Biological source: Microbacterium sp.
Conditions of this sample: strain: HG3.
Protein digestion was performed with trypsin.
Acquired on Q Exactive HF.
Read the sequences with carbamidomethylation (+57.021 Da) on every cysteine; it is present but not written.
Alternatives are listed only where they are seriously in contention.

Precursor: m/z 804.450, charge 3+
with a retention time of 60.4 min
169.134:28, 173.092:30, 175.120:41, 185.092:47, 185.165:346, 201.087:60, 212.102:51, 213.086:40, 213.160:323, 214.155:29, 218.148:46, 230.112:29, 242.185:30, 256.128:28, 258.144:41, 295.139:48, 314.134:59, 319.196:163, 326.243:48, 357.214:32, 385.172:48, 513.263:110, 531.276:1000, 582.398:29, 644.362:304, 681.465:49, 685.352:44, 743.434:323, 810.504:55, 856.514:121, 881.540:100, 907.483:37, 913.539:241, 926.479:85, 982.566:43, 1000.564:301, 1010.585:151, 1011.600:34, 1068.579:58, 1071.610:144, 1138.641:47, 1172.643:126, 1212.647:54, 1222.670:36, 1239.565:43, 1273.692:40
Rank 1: IVIKQVEAEQTTASGLVIPDTAK
Confidence: 99%
Could also be: nothing close
Elemental formula: C106H183N27O36
Theoretical neutral mass: 2410.3319 Da
Explained intensity: 90%
Bonds covered: 18 of 22
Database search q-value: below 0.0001
Measured neutral mass: 2410.328 Da
Order taken from the database: I1-V2, K4-Q5, P19-D20, A22-K23
Peak assignments: int(TA) (173.092), int(PD-CO) (185.092), a2 (185.165), int(EA) (201.087), int(QT-H2O) (212.102), int(PD) (213.086), b2 (213.160), y2 (218.148), int(QT) (230.112), int(IK) (242.185), int(SGL) (258.144), int(PDT) (314.134), y3 (319.196), b3 (326.243), int(SGLV) (357.214), int(PDTA) (385.172), y5-H2O (513.263), y5 (531.276), b5 (582.398), y6 (644.362), b6 (681.465), y7 (743.434), b7 (810.504), y8 (856.514), b8 (881.540), y9 (913.539), y10-H2O (982.566), y10 (1000.564), b9 (1010.585), y11 (1071.610), b10 (1138.641), y12 (1172.643), b11-NH3 (1222.670), y13 (1273.692)